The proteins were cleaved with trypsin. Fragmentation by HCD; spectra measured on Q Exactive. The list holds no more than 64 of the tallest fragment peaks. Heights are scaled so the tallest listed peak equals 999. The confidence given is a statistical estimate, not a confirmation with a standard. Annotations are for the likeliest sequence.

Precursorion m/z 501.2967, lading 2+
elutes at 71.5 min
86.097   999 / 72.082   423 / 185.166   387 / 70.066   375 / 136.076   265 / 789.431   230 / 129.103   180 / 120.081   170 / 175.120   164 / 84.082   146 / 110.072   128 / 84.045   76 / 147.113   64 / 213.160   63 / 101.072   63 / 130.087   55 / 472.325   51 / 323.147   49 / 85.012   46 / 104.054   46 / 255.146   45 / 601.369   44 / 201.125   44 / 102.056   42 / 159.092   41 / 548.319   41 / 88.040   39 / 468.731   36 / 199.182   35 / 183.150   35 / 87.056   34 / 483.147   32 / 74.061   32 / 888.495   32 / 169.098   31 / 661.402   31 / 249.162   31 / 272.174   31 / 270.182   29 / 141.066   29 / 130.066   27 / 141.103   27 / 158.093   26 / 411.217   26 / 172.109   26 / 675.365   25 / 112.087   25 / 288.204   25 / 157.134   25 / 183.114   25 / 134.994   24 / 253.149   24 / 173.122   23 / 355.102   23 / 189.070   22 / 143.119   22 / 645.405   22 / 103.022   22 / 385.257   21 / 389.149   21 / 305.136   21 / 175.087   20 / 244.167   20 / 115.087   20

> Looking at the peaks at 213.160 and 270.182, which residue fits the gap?
A gap of 57.022 fits glycine (G), residue mass 57.021.

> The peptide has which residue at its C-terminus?
That is arginine (R).

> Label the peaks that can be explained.
y1 +R 175.120
y2 +L 288.204
y4 +AL 472.325
y5 +E 601.369
y7 +GM 789.431
y8 +V 888.495
b2 +LV 213.160
b3 +G 270.182
y1-NH3 158.093
a2 185.166
internal GM 189.070
internal GMEA 389.149
immonium V 72.082
immonium E-H2O 84.045
immonium L/I 86.097
immonium E 102.056
immonium M 104.054
immonium R-NH3 112.087

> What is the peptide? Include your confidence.
LVGMEALLR - high, 99%

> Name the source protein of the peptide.
Putative diguanylate cyclase (KsCSTR_03120, Q1PY13, Kuenenia stuttgartiensis), residues 630 to 638.

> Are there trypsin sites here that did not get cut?
None.

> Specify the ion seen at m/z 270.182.
Assignment for m/z 270.182: b3, i.e. the first 3 residues (LVG), charge 1+.

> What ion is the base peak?
m/z 86.097 is due to immonium L/I, that is, the immonium ion of leucine or isoleucine.